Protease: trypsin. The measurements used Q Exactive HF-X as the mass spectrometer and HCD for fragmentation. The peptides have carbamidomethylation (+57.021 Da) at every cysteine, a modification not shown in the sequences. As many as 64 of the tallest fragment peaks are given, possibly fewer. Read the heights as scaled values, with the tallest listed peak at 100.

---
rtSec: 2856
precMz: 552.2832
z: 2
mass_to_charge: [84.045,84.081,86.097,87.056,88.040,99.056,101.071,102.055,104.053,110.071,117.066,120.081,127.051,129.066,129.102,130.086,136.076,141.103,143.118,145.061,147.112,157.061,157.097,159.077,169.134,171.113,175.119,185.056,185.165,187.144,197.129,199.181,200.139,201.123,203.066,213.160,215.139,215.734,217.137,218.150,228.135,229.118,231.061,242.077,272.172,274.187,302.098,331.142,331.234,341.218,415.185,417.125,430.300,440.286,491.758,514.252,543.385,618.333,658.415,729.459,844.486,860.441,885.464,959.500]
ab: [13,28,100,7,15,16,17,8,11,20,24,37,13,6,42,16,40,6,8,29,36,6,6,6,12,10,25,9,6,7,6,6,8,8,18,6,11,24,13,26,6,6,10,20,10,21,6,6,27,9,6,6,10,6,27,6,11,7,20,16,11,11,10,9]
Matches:
1. GSDDADLVLAK, probability 0.99
Modified residues: none; Elemental formula: C46H78N12O19; Mass error: +1.1 ppm; Explained intensity: 49%; Observed mass: 1102.552 Da
Annotated peaks: {"84.081": "K-NH3 immonium", "86.097": "L/I immonium", "88.040": "D immonium", "117.066": "a2", "127.051": "b2-H2O", "129.102": "y1-H2O", "130.086": "y1-NH3", "145.061": "b2", "147.112": "y1", "200.139": "y2-H2O", "201.123": "y2-NH3", "218.150": "y2", "242.077": "b3-H2O", "302.098": "int(DDA)", "331.234": "y3", "415.185": "int(DADL)", "417.125": "int(DDAD)", "430.300": "y4", "543.385": "y5", "658.415": "y6", "729.459": "y7", "844.486": "y8", "959.500": "y9"}